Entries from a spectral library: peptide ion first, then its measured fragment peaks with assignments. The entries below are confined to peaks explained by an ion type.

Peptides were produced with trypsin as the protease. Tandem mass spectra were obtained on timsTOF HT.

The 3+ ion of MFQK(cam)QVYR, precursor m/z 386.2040
321.157	76	y2-NH3
338.184	395	y2
375.716	69	y5²⁺
437.252	568	y3
504.769	249	y7-NH3²⁺
548.284	265	y4-NH3
565.309	999	y4
733.401	47	y5-NH3
750.427	700	y5
861.449	71	y6-NH3
878.482	94	y6
1025.558	828	y7
ID confidence: 90%

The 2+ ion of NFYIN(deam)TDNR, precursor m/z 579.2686
234.125	208	a2
262.123	51	b2
289.161	96	y2
408.153	54	b3-NH3
425.182	268	b3
505.239	330	y4
603.239	124	y5-NH3
620.263	999	y5
716.319	64	y6-NH3
733.345	836	y6
879.381	96	y7-NH3
896.413	971	y7
ID confidence: 95%

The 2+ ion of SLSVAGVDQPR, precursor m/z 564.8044
255.143	29	y2-NH3
270.145	75	b3-H2O
288.156	58	b3
369.212	110	b4-H2O
371.695	28	y7²⁺
400.230	153	y3
455.742	46	y9-H2O²⁺
515.256	150	y4
555.798	95	parent-H2O²⁺
614.322	85	y5
671.348	758	y6
742.383	999	y7
841.447	145	y8
928.484	568	y9
ID confidence: 99%

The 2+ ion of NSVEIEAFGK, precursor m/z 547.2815
351.206	62	y3
422.239	138	y4
446.743	75	y8²⁺
538.274	60	parent-H2O²⁺
551.280	251	y5
664.368	253	y6
776.390	38	y7-NH3
793.410	999	y7
892.481	340	y8
979.507	72	y9
ID confidence: 99%